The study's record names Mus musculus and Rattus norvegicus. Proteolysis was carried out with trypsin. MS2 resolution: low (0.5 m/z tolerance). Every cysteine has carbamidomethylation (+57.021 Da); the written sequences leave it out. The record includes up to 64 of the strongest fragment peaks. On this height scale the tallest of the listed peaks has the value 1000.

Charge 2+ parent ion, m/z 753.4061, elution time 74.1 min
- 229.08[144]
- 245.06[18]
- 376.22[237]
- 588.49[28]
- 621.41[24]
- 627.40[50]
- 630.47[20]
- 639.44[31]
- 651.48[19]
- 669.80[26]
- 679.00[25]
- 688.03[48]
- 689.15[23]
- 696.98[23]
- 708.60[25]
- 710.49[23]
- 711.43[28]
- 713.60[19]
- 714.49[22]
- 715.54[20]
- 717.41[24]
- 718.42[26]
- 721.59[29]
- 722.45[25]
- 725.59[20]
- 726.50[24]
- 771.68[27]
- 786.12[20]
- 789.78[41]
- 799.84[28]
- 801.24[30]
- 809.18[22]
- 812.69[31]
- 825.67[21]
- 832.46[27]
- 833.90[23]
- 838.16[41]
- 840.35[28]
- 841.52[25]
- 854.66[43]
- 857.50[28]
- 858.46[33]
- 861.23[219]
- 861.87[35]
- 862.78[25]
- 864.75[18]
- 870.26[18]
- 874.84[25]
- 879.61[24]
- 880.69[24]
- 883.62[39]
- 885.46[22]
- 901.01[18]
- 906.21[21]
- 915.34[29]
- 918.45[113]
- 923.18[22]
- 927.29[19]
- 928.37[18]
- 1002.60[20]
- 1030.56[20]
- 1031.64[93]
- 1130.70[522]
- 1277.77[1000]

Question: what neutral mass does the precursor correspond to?
1504.798 Da. Working: subtract the proton mass 1.00728 from the m/z, then multiply by 2.

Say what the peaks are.
229.08  y2
376.22  y3
588.49  y5
879.61  y8
627.40  b5
714.49  b6
918.45  b8
1031.64  b9
1130.70  b10
1277.77  b11

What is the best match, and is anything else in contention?
#1 KYSTFSGFLVFPL - very high, 99%

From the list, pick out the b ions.
b5, b6, b8, b9, b10 and b11.

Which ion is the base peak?
m/z 1277.77 is identified as b11, representing the first 11 residues (KYSTFSGFLVF), charge 1+.

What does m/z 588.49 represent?
The ion observed at m/z 588.49 is y5. It represents the last 5 residues (LVFPL), charge 1+.